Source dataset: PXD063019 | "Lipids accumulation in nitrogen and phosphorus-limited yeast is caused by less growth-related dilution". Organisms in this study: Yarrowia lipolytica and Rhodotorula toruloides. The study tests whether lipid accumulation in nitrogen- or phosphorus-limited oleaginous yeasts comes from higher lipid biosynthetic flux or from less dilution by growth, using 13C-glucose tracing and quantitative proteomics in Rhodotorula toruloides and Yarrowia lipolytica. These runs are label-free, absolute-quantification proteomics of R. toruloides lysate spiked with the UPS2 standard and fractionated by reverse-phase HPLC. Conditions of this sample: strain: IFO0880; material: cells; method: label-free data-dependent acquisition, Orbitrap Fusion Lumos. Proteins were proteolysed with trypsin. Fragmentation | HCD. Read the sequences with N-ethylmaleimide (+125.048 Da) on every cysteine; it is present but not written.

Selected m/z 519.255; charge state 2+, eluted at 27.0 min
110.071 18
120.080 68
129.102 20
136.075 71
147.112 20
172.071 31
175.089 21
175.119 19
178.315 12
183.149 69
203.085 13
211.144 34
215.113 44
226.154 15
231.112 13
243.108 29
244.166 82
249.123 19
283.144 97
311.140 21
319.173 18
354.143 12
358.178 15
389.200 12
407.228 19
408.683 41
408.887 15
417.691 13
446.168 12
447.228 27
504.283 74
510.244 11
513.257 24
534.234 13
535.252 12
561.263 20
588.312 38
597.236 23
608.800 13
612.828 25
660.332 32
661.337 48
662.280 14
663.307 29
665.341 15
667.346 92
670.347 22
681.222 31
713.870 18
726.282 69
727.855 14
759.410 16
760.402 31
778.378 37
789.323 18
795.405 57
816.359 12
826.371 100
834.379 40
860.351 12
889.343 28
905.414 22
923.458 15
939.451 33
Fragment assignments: [(147.112, "y1 +K"), (244.166, "y2 +P"), (407.228, "y3 +Y"), (504.283, "y4 +P"), (667.346, "y5 +Y"), (795.405, "y6 +Q"), (923.458, "y8 +GA"), (172.071, "b3 +GGG"), (243.108, "b4 +A"), (534.234, "b6 +QY"), (129.102, "y1-H2O"), (226.154, "y2-H2O"), (778.378, "y6-NH3"), (354.143, "b5-NH3"), (215.113, "a4"), (510.244, "precursor-H2O²⁺"), (358.178, "internal PYP"), (136.075, "Y immonium")]
Best hit: GGGAQYPYPK
Match confidence: 0.99
Modifications: none
Formula: C48H68N12O14
Calculated monoisotopic mass: 1036.4978 Da
Share of listed intensity explained: 34%
Measured neutral mass: 1036.495 Da
Order taken from the database: none